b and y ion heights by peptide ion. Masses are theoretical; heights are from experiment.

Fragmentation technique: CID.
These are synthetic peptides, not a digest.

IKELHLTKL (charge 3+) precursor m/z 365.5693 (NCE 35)
132.10 5 y1
242.19 7 b2
242.66 2 b4²⁺
260.20 2 y2
306.20 7 y5²⁺
311.19 14 b5²⁺
371.23 6 b3
418.26 23 b7²⁺
427.26 26 y7²⁺
474.33 19 y4
482.30 24 b8²⁺
484.31 1 b4
491.31 100 y8²⁺
611.39 3 y5
621.37 3 b5
853.51 1 y7

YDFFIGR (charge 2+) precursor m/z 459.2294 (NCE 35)
175.12 2 y1
232.14 16 y2
279.10 54 b2
320.18 6 y5²⁺
345.22 35 y3
426.17 19 b3
492.29 44 y4
573.23 8 b4
639.36 100 y5
686.32 7 b5
754.39 9 y6

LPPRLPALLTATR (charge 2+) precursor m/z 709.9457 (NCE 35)
211.14 8 b2
276.17 8 y2
308.20 3 b3
347.20 8 y3
373.24 8 b7²⁺
421.76 5 y8²⁺
429.78 5 b8²⁺
448.25 13 y4
464.30 33 b4
478.30 5 y9²⁺
486.32 8 b9²⁺
536.85 10 b10²⁺
556.35 5 y10²⁺
561.34 18 y5
572.37 10 b11²⁺
577.38 18 b5
604.88 64 y11²⁺
622.89 13 b12²⁺
653.40 100 y12²⁺
674.43 28 b6
745.47 18 b7
842.51 97 y8
858.56 28 b8
955.59 79 y9
971.64 26 b9
1072.69 13 b10
1111.69 21 y10
1143.72 13 b11
1208.75 8 y11
1244.77 26 b12

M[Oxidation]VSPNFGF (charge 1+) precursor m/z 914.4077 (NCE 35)
334.14 2 b3
370.18 2 y3
431.20 1 b4
484.22 1 y4
545.24 8 b5
581.27 100 y5
668.30 58 y6
692.31 55 b6
749.33 37 b7
767.37 4 y7